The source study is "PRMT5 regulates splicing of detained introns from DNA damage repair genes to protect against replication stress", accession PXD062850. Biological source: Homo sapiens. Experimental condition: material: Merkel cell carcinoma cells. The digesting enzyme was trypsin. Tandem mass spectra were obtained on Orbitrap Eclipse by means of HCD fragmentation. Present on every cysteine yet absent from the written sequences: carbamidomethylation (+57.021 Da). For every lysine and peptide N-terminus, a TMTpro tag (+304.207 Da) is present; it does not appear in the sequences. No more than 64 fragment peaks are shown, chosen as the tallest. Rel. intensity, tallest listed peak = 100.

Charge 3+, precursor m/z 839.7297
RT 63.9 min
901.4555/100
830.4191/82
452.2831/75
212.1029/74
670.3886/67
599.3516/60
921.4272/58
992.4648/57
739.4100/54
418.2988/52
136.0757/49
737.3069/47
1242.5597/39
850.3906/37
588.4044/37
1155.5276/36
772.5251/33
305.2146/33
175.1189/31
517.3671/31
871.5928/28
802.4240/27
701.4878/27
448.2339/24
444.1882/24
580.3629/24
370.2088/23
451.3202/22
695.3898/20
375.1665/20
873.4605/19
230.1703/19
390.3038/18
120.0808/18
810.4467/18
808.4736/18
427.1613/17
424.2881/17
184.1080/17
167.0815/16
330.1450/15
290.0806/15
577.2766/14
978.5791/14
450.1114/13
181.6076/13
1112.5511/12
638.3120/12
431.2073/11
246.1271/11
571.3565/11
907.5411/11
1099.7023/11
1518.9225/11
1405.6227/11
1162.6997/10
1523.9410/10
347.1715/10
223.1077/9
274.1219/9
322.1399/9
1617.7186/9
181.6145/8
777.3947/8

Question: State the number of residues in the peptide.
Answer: Residues: 18.

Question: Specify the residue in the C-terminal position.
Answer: R, arginine.

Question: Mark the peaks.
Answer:
ion	m/z
immonium F	120.0808
immonium Y	136.0757
y1	175.1189
int. PN-CO	184.1080
int. PN	212.1029
int. LC-CO	246.1271
int. LC	274.1219
int. CE	290.0806
intact tag	305.2146
int. SYA	322.1399
int. PNY	375.1665
a1	424.2881
y3-NH3	431.2073
y3	448.2339
int. CEC	450.1114
b1	452.2831
a2	571.3565
y4	577.2766
b2	599.3516
b3	670.3886
y5	737.3069
a4	802.4240
b4	830.4191
y6	850.3906
a5	873.4605
b5	901.4555
y7	921.4272
y8	992.4648
b7	1112.5511
y9	1155.5276
y10	1242.5597
y11	1405.6227

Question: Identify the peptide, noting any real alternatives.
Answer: FFACAPNYSYAALCECLR - 0.99

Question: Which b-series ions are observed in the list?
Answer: b1, b2, b3, b4, b5 and b7.

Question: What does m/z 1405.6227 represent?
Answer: m/z 1405.6227 = y11; the last 11 residues (YSYAALCECLR), charge 1+.